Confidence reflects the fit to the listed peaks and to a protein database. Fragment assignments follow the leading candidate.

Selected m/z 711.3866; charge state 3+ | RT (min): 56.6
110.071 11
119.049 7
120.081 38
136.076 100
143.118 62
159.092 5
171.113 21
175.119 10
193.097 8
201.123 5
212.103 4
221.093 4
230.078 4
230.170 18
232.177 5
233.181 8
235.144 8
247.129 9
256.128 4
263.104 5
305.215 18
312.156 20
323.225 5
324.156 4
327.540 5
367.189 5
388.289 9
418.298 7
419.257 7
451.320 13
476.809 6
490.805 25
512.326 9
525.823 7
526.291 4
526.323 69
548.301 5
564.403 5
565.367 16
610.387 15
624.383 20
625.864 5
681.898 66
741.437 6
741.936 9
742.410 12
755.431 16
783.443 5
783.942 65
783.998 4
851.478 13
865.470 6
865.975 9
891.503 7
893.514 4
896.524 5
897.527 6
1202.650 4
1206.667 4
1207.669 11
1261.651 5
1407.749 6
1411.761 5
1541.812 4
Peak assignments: imm(F) at 120.081; imm(Y) at 136.076; int(GI-CO) at 143.118; int(GI) at 171.113; int(GY-CO) at 193.097; int(GY) at 221.093; y2 at 247.129; int(DF) at 263.104; tag ion at 305.215; int(PVD) at 312.156; b1 at 419.257; b3^2+ at 490.805; b4^2+ at 526.323; b2 at 548.301; b6^2+ at 624.383; b7^2+ at 681.898; b8^2+ at 755.431; b9^2+ at 783.942; b10^2+ at 865.470; b10^2+ M+1 at 865.975
Candidate: [TMTpro]-NEK[TMTpro]APVDFGYVGID
Match probability: 99%
Close rivals: nothing close
Modified residues: a TMTpro tag on the N-terminus and a TMTpro tag on K3
Precursor error: -3.1 ppm
Share of listed intensity explained: 64%
Bonds covered: 10 of 13
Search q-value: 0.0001
Neutral mass: 2131.138 Da
Termini: one end was not made by the enzyme
Order not fixed by the main ion series: P5-V6, V11-G12, I13-D14

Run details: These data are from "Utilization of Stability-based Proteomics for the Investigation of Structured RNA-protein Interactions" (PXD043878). The sample was sourced from Homo sapiens. Experimental condition: strain: LNCaP; material: nuclear lysate. Enzyme used for proteolysis: trypsin. Peptides were fragmented with HCD and the spectra were recorded on Orbitrap Exploris 480.